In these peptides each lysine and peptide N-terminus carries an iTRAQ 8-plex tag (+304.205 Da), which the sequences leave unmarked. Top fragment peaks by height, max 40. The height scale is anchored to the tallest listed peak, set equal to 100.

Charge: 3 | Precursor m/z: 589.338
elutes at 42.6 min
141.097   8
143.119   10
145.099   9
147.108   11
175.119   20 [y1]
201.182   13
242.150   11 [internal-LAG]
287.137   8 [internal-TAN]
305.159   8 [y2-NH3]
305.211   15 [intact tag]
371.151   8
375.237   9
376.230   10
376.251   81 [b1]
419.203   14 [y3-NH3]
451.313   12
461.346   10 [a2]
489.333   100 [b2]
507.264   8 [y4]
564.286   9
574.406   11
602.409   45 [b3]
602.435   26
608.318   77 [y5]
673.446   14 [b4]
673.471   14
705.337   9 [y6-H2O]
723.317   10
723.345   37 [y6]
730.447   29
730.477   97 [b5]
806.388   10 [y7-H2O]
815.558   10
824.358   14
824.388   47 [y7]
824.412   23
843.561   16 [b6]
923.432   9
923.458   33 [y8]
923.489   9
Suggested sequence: ALLAGIVTDTANFR - almost certain, 99%
Modifications: only the fixed ones; Formula: C72[13C]7H132N21[15N]O23; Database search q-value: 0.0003; Order taken from the database: A11-F13

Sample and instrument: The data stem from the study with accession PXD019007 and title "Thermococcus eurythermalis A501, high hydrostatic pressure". Species: Thermococcus eurythermalis. Recorded for this sample: strain: A501; material: cells; medium: Thermococcales rich medium; genome: CP008887-CP008888. Cleavage enzyme: trypsin. Run on TripleTOF 5600.